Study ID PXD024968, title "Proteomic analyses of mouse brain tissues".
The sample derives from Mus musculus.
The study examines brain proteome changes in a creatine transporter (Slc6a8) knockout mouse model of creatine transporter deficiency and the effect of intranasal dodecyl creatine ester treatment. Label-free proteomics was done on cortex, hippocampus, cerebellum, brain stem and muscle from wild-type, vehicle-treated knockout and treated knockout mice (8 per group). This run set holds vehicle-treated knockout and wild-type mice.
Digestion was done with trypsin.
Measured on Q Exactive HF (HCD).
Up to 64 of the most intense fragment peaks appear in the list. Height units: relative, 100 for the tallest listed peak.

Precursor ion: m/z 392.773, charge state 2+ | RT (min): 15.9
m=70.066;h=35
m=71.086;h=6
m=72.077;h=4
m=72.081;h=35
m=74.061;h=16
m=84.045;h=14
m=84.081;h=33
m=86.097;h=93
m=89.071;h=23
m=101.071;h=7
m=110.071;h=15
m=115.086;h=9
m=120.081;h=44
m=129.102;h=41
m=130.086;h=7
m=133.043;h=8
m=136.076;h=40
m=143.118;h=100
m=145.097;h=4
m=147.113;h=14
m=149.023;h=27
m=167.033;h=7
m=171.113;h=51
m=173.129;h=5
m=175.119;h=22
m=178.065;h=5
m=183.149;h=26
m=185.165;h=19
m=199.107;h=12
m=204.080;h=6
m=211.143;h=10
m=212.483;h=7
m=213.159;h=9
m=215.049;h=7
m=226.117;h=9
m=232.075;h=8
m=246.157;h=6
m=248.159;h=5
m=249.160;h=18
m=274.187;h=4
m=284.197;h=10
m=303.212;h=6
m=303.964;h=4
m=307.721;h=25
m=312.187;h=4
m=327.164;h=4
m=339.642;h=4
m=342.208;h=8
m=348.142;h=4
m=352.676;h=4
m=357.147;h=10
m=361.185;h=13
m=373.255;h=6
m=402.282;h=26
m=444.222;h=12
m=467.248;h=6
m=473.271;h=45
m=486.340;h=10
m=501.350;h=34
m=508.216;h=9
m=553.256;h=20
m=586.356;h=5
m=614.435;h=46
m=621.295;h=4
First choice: AVLVVRK - firm, 99%
Mods: none
Elemental formula: C36H69N11O8
Matched intensity: 46%
Backbone bonds with an ion: 5 of 6
Order not shown by the fragments: A1-V2
Fragment matches:
72.081 → imm(V)
84.081 → imm(K-NH3)
86.097 → imm(L/I)
129.102 → y1-H2O
130.086 → y1-NH3
143.118 → a2
147.113 → y1
171.113 → b2
284.197 → b3
303.212 → y2
307.721 → y5^2
402.282 → y3
501.350 → y4
614.435 → y5